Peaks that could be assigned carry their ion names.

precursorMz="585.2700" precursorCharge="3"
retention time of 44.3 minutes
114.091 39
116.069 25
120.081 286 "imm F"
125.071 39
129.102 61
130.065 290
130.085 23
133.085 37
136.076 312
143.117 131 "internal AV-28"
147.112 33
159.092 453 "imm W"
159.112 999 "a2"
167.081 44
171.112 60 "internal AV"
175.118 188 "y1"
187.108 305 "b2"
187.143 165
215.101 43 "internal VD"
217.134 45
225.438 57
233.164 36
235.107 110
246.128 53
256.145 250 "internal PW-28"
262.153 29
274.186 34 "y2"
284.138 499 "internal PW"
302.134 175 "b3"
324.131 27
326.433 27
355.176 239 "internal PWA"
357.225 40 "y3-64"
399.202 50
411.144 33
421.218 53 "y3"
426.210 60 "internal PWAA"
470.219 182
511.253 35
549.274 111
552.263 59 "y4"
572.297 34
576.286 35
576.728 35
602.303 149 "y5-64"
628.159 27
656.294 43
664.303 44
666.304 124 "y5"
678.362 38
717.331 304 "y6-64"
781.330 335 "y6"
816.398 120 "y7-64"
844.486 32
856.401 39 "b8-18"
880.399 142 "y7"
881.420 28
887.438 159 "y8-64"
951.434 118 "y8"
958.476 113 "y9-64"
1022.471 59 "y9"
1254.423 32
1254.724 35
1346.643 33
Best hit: SVDFPWAAVDNMM(+15.99)VR, probability 85%
Monoisotopic mass: 1752.7964 Da; Protein match: Neuronal growth regulator 1 (NEGR1, Q7Z3B1); Residues: 37-51; Protein's organism: Homo sapiens

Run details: The sample derives from Homo sapiens. The sample: material: urine; clinical group: healthy; extract: protein fraction (ultrafiltration retentate, digested); fraction: fraction 3-5; method: LC-MS/MS, Q Exactive. Fragmentation was carried out by HCD.